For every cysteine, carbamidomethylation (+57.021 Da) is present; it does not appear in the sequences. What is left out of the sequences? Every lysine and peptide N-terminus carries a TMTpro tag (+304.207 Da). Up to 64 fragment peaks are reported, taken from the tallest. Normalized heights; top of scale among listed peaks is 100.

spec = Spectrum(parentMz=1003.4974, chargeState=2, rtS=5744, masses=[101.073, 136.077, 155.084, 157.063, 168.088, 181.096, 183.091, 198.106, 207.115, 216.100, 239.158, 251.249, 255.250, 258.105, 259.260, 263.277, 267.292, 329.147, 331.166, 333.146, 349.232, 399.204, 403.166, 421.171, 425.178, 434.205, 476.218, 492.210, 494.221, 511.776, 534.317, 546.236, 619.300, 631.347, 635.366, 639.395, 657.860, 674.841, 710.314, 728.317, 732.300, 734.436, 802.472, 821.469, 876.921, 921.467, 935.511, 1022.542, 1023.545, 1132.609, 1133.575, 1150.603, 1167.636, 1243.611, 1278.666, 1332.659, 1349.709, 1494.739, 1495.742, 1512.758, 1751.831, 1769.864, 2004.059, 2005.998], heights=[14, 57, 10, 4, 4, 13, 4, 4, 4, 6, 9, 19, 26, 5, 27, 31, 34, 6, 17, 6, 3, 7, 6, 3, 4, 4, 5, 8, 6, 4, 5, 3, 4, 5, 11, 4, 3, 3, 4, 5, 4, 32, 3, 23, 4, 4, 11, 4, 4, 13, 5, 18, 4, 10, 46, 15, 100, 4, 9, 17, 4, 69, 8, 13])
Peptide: QTTVSNSQQAYQEAF, 99%
Mods: only the fixed ones
Calculated monoisotopic mass: 2004.9713 Da
Matched intensity: 57%
Bonds covered: 11 of 14
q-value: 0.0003
Neutral mass: 2004.980 Da
Order not fixed by the main ion series: Q1-T2, Q12-E13, A14-F15
Peak labels: imm. Y at 136.077; internal-QEA at 329.147; internal-YQE at 421.171; y4-H2O at 476.218; internal-AYQE at 492.210; y4 at 494.221; b2 at 534.317; b3 at 635.366; y6-H2O at 710.314; y6 at 728.317; b4 at 734.436; b5 at 821.469; b6 at 935.511; b7 at 1022.542; b7 M+1 at 1023.545; b8-NH3 at 1133.575; b8 at 1150.603; b9 at 1278.666; b10-NH3 at 1332.659; b10 at 1349.709; b11-H2O at 1494.739; b11-NH3 at 1495.742; b11 at 1512.758; b13-H2O at 1751.831; b13 at 1769.864

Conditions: The origin of the sample is Cricetulus griseus. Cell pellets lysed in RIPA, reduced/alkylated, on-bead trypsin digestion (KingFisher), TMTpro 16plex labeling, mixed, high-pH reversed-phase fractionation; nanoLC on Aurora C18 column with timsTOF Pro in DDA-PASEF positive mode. Experimental condition: run type: fraction series; strain: CHO-K1 GS; material: cells; extract: tryptic peptides, high pH reversed-phase fraction; fraction: fraction 1. Proteolysis: trypsin. Instrument: timsTOF Pro.